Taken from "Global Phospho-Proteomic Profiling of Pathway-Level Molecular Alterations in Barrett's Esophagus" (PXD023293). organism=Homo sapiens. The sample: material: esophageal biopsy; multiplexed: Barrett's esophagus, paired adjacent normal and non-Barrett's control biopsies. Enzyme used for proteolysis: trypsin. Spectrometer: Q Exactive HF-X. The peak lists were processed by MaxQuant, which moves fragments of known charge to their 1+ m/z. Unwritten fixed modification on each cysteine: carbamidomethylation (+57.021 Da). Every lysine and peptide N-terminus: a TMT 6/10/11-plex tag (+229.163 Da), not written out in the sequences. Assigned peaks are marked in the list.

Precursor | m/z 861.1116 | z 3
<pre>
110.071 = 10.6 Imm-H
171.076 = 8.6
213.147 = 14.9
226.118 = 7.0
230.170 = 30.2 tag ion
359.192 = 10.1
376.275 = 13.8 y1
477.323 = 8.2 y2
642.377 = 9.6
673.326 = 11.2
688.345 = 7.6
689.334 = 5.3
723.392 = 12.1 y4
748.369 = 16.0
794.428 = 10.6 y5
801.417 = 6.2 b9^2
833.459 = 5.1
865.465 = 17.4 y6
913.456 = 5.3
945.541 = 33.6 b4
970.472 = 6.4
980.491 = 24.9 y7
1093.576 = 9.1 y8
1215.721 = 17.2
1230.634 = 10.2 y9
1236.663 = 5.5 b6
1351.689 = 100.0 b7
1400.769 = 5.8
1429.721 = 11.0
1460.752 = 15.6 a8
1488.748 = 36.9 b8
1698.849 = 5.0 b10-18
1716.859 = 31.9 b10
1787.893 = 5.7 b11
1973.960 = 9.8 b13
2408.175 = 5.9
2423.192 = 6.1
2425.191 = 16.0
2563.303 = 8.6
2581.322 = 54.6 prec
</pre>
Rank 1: NKEDQYDHLDAADMTK
Est. probability: 0.99
Modified residues: only the fixed ones
Chemical formula: C102[13C]12H180N25[15N]3O37S
Share of listed intensity explained: 72%
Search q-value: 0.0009
Protein match: Heat shock 70 kDa protein 4 (HSPA4, P34932)
Organism: Homo sapiens
Residues whose order the peaks leave open: N1-D4, Q5-Y6